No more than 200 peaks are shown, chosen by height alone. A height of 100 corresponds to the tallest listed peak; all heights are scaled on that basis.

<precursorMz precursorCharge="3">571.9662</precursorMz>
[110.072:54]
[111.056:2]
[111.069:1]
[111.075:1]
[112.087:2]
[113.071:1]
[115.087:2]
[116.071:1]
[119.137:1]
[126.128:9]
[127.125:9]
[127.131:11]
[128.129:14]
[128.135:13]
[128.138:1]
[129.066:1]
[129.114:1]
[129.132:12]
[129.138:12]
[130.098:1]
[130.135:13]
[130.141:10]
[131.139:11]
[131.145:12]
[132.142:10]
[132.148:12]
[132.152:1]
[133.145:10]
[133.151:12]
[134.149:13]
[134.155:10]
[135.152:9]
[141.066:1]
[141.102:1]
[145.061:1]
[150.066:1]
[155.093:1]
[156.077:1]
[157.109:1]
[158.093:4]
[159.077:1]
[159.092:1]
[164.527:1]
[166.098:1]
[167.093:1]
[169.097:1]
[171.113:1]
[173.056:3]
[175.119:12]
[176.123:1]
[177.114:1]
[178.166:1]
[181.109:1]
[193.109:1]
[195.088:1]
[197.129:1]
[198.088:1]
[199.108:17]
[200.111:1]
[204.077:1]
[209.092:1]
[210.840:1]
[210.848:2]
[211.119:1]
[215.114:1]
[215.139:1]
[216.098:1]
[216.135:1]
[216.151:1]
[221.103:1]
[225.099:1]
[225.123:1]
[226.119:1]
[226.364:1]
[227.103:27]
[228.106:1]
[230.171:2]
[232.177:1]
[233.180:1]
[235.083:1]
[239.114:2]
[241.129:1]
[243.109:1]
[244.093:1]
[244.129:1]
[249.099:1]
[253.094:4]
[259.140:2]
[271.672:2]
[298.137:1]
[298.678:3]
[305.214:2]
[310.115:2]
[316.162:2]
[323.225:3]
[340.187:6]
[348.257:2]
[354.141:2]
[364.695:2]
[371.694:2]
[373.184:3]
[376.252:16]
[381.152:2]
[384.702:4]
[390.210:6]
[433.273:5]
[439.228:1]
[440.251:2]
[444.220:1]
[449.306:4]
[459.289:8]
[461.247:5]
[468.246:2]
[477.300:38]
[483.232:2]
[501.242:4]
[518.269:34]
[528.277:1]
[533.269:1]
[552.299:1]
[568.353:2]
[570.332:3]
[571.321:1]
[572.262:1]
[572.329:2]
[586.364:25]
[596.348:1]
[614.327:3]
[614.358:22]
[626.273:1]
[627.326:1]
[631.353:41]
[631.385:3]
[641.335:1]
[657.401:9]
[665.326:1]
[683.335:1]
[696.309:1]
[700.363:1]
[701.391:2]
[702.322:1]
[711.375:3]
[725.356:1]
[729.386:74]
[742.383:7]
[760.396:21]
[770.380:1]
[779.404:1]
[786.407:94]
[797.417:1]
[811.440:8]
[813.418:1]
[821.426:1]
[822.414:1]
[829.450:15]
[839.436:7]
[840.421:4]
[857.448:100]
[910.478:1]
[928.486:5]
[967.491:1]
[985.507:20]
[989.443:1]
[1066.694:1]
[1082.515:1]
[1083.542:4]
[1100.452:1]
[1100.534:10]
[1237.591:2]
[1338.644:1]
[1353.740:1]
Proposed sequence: (tmtpro)-ATHDGAPELGAGGTR, probability 0.99
Elemental formula: C65[13C]7H117N21[15N]2O25
Intensity explained: 92%
Taxon: Homo sapiens
Interpreted peaks:
* 110.07 = imm(H)
* 111.08 = imm(H)+i
* 112.09 = imm(R-NH3)
* 126.13 = reporter
* 127.13 = reporter
* 127.13 = reporter
* 128.13 = reporter
* 128.14 = reporter
* 128.14 = reporter
* 129.07 = GA internal
* 129.11 = imm(R)
* 129.13 = reporter
* 129.14 = reporter
* 130.14 = reporter
* 130.14 = reporter
* 131.14 = reporter
* 131.15 = reporter
* 132.14 = reporter
* 132.15 = reporter
* 132.15 = reporter
* 133.15 = reporter
* 133.15 = reporter
* 134.15 = reporter
* 134.16 = reporter
* 135.15 = reporter
* 141.07 = GT-H2O internal
* 141.10 = AP-CO internal
* 145.06 = DG-CO internal
* 157.11 = y1-H2O
* 158.09 = y1-NH3
* 159.08 = GT internal
* 169.10 = AP internal
* 171.11 = LG internal
* 173.06 = DG internal
* 175.12 = y1
* 176.12 = y1+i
* 198.09 = GGT-H2O internal
* 199.11 = PE-CO internal
* 200.11 = PE-CO internal+i
* 209.09 = PE-H2O internal
* 211.12 = TH-CO internal
* 216.10 = GGT internal
* 221.10 = TH-H2O internal
* 225.10 = HD-CO internal
* 226.12 = GAP internal
* 227.10 = PE internal
* 228.11 = PE internal+i
* 239.11 = TH internal
* 243.11 = GAGG internal
* 244.09 = DGA internal
* 253.09 = HD internal
* 259.14 = y2-NH3
* 298.68 = b3-H2O^2
* 305.21 = whole tag
* 310.12 = HDG internal
* 316.16 = y3-NH3
* 340.19 = PEL internal
* 348.26 = a1
* 354.14 = THD internal
* 371.69 = y8-H2O^2
* 373.18 = y4-NH3
* 376.25 = b1
* 381.15 = HDGA internal
* 384.70 = b5-H2O^2
* 390.21 = y4
* 444.22 = y5-NH3
* 449.31 = a2
* 459.29 = b2-H2O
* 461.25 = y5
* 468.25 = PELGA internal
* 477.30 = b2
* 501.24 = y6-NH3
* 518.27 = y6
* 533.27 = b8-H2O^2
* 586.36 = a3
* 596.35 = b3-H2O
* 614.33 = y7-NH3
* 614.36 = b3
* 627.33 = b10^2
* 631.35 = y7
* 701.39 = a4
* 711.38 = b4-H2O
* 729.39 = b4
* 742.38 = y8-H2O
* 760.40 = y8
* 786.41 = b5
* 829.45 = a6
* 839.44 = b6-H2O
* 840.42 = y9-NH3
* 857.45 = b6
* 910.48 = y10-H2O
* 928.49 = y10
* 967.49 = y11-H2O
* 985.51 = y11
* 1082.52 = y12-H2O
* 1083.54 = b8
* 1100.53 = y12
* 1237.59 = y13
* 1338.64 = y14

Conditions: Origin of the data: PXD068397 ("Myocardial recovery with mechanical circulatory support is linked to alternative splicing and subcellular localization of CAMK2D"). Source species: Homo sapiens. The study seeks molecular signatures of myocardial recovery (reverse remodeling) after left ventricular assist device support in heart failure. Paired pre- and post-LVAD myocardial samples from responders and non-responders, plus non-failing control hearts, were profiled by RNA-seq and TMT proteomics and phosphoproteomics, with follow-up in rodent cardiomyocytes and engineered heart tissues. enzyme=trypsin. Spectra were acquired on Q Exactive HF-X. The software merged each recognised isotope cluster into one peak at charge 1.